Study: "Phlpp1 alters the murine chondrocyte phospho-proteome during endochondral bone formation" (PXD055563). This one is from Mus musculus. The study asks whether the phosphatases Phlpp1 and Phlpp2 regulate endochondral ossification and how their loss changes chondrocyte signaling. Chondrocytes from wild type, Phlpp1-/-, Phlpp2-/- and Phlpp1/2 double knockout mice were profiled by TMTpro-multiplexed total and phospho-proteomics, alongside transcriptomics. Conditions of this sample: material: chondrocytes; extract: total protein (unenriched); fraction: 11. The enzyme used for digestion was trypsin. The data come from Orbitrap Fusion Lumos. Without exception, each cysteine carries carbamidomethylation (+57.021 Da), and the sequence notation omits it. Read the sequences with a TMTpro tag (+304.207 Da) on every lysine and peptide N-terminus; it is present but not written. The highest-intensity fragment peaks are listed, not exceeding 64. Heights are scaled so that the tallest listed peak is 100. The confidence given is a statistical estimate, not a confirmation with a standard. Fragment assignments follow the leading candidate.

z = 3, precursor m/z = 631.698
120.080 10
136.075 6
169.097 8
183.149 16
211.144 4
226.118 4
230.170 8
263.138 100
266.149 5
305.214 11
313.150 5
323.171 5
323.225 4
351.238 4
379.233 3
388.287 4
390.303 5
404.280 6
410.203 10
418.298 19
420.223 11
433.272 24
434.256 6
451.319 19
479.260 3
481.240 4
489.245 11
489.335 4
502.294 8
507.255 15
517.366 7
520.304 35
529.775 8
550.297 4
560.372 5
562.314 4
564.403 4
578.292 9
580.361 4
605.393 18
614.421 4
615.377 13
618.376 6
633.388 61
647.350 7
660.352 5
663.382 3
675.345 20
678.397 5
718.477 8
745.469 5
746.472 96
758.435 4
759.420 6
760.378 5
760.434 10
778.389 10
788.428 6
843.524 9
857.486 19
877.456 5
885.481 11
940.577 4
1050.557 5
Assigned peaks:
263.138 y2
1050.557 y10
433.272 b1
520.304 b2
633.388 b3
746.472 b4
843.524 b5
940.577 b6
502.294 b2-H2O
615.377 b3-H2O
605.393 a3
718.477 a4
169.097 internal-PA
183.149 internal-LP-CO
211.144 internal-LP
226.118 internal-PQ
266.149 internal-PAP
313.150 internal-PQS
323.171 internal-PPQ
379.233 internal-PAPI
410.203 internal-PPQS
420.223 internal-PPPQ
481.240 internal-PQSPA
507.255 internal-PPPQS
578.292 internal-PPQSPA
120.080 imm F
305.214 whole tag
Rank 1: QSILPPPQSPAPIPF [firm]
Mods: only the fixed ones
Chemical formula: C84[13C]7H142N18[15N]2O23
Monoisotopic mass: 1892.0732 Da
Explained intensity: 65%
Source protein: Epidermal growth factor receptor kinase substrate 8-like protein 2 (Eps8l2, Q99K30)
Protein positions: 196-210
Measured neutral mass: 1892.072 Da
Cleavage: one end was not made by the enzyme